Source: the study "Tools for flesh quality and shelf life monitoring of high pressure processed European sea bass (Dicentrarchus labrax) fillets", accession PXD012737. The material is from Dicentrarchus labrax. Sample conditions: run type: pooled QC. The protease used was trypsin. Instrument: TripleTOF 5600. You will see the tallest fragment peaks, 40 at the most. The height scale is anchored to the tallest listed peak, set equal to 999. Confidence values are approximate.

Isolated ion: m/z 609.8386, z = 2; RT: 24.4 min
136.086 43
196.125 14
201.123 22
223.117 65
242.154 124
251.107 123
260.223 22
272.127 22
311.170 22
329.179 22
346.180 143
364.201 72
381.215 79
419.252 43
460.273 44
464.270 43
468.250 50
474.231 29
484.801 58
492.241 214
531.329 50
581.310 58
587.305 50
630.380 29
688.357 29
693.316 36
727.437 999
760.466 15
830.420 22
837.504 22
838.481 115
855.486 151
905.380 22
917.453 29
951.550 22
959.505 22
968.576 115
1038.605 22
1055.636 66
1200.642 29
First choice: YSLQPVAAELK [99%]
Molecular formula: C56H91N13O17
Monoisotopic mass: 1217.6656 Da
Precursor mass error: -2.4 ppm
Backbone bonds with an ion: 6 of 10
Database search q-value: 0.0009
Measured neutral mass: 1217.663 Da
Order not fixed by the main ion series: Y1-S2, A8-K11
Ion assignments:
136.086 43 ?
196.125 14 ?
201.123 22 internal-SL
223.117 65 ?
242.154 124 ?
251.107 123 b2
260.223 22 ?
272.127 22 ?
311.170 22 internal-SLQ-18
329.179 22 internal-SLQ
346.180 143 b3-18
364.201 72 ?
381.215 79 ?
419.252 43 y8-18^2
460.273 44 y4
464.270 43 ?
468.250 50 ?
474.231 29 b4-18
484.801 58 y9^2
492.241 214 b4
531.329 50 ?
581.310 58 ?
587.305 50 ?
630.380 29 y6
688.357 29 b6
693.316 36 ?
727.437 999 y7
760.466 15 ?
830.420 22 ?
837.504 22 ?
838.481 115 y8-17
855.486 151 y8
905.380 22 ?
917.453 29 ?
951.550 22 y9-17
959.505 22 ?
968.576 115 y9
1038.605 22 ?
1055.636 66 ?
1200.642 29 ?